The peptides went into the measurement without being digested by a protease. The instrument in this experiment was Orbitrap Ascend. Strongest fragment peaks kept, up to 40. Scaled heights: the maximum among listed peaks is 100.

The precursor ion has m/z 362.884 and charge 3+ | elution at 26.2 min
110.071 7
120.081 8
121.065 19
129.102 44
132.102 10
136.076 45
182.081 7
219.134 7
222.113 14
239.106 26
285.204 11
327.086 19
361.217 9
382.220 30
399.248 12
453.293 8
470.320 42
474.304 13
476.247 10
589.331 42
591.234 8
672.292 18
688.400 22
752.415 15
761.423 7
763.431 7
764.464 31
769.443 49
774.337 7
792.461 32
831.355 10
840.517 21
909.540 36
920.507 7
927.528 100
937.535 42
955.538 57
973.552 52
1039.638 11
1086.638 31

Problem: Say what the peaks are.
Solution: 132.102: y1, 219.134: y2, 474.304: y4, 589.331: y5, 688.400: y6, 285.204: b2, 399.248: b3, 769.443: b6, 955.538: b8, 382.220: b3-NH3, 752.415: b6-NH3, 937.535: b8-H2O, 1086.638: p

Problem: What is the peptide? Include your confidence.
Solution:
#1 RKNVDRVSI (confidence 99%)

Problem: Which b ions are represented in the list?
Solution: b2, b3, b6 and b8.